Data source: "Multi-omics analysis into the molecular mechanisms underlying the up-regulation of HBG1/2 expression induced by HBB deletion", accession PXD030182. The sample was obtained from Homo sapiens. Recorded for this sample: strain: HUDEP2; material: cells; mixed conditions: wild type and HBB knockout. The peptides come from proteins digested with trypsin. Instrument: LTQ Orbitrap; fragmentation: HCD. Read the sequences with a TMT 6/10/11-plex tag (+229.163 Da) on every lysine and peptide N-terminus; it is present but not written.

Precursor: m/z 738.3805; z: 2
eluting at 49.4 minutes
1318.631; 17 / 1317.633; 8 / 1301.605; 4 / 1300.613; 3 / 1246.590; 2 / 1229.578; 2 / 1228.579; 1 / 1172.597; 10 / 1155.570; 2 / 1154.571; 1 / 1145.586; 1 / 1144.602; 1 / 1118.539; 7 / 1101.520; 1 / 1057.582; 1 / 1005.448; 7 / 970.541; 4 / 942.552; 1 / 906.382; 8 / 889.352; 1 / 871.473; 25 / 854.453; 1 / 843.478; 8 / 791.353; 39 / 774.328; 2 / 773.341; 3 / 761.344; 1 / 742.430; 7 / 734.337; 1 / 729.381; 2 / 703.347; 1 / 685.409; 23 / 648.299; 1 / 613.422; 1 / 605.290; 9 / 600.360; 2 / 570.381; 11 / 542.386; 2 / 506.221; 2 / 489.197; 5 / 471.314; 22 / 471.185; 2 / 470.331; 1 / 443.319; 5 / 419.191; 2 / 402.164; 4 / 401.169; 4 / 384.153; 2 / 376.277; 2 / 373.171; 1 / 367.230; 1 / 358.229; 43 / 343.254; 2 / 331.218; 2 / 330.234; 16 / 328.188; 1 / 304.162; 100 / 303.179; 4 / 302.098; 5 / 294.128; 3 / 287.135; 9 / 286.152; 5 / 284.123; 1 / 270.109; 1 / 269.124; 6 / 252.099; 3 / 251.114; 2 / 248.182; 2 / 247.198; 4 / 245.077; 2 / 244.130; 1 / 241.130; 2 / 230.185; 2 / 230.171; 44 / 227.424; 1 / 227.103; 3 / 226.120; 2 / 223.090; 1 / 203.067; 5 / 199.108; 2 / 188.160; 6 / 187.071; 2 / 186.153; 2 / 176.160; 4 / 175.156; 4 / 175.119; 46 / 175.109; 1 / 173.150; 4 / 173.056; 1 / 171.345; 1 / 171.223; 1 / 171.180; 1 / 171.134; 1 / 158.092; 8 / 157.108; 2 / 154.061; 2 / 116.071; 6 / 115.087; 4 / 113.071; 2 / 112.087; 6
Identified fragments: y1 175.119, y2 304.162, y3 419.191, y4 506.221, y5 605.290, y6 734.337, y7 791.353, y8 906.382, y9 1005.448, y10 1118.539, b1 358.229, b2 471.314, b3 570.381, b4 685.409, b5 742.430, b6 871.473, b7 970.541, b8 1057.582, b9 1172.597, y1-H2O 157.108, y1-NH3 158.092, y2-H2O 286.152, y2-NH3 287.135, y3-NH3 402.164, y4-NH3 489.197, y7-H2O 773.341, y7-NH3 774.328, y8-NH3 889.352, b6-NH3 854.453, b9-NH3 1155.570, a1 330.234, a2 443.319, a3 542.386, a6 843.478, a7 942.552, a9 1144.602, p-H2O²⁺ 729.381, N(deam)G internal 173.056, GE internal 187.071, SD internal 203.067, DE internal 245.077, N(deam)GE internal 302.098, LVN(deam) internal 328.188, GEVS internal 373.171, VN(deam)GE internal 401.169, imm(R-NH3) 112.087, tag ion 230.171
Best candidate: QLVN(deam)GEVSDER (firm, 99%)
Modified residues: deamidation on N4 | Calculated monoisotopic mass: 1474.7466 Da | Error: -0.1 ppm | Matched intensity: 79% | Backbone bonds with an ion: 10 of 10 | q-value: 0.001 | Protein: Remodeling and spacing factor 1 (RSF1, Q96T23) | Protein positions: 440-450 | Organism: Homo sapiens